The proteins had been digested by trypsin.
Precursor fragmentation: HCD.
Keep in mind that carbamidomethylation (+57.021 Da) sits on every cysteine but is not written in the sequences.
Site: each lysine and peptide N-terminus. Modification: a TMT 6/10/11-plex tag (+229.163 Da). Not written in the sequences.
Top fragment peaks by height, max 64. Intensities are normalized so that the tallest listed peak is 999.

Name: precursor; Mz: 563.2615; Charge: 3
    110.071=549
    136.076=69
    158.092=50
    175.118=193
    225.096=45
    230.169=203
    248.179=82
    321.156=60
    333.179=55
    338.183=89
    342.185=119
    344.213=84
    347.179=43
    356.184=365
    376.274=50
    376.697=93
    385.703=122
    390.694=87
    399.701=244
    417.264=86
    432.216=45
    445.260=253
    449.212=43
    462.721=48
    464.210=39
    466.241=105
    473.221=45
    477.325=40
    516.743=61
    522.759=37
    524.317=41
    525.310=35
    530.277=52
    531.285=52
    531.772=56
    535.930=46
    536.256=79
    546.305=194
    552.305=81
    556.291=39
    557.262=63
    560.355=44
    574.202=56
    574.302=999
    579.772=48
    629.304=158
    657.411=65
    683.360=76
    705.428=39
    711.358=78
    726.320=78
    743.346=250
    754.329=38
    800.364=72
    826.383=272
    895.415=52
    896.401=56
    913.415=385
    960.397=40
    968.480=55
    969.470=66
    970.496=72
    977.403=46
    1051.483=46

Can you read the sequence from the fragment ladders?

The precursor sits at m/z 563.2615 with charge 3+, so the neutral mass is 1686.763 Da.

y ions read from the C-terminal end; the starting point is water plus a proton (19.018):
y1 175.118: +156.100 = R
y2 338.183: +163.065 = Y
y3 466.241: +128.058 = Q
y4 629.304: +163.063 = Y
y5 743.346: +114.042 = N
y7 977.403: +234.057 = perhaps M(+15.99) + S (order unknown)
Remaining mass between the last y ion and MH+: 710.37 = a gap (residues unknown)

b ions, from the N-terminus, starting at a proton (1.007):
b1 344.213: +343.206 = N with the terminal +229.16
b2 445.260: +101.047 = T
b3 574.302: +129.042 = E
b4 711.358: +137.056 = H

Sequence with mass gaps: NTEH(234.057 Da)NYQYR.

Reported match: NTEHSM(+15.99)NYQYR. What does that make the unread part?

234.057 Da is SM(+15.99), whose residues add up to 234.067.
Whole peptide: calculated 1686.762 Da, measured 1686.763.

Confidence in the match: 0.99
Peaks accounted for: 110.071: imm H, 136.076: imm Y, 158.092: y1-NH3, 175.118: y1, 225.096: internal-HS, 230.169: cleaved tag, 321.156: y2-NH3, 338.183: y2, 344.213: b1, 347.179: b4-H2O 2+, 356.184: b4 2+, 390.694: b5-H2O 2+, 399.701: b5 2+, 417.264: a2, 445.260: b2, 449.212: y3-NH3, 464.210: b6-H2O 2+, 466.241: y3, 473.221: b6 2+, 546.305: a3, 556.291: b3-H2O, 557.262: precursor-H2O 3+, 574.302: b3, 629.304: y4, 711.358: b4, 726.320: y5-NH3, 743.346: y5, 826.383: y6-CH4SO, 913.415: y7-CH4SO, 977.403: y7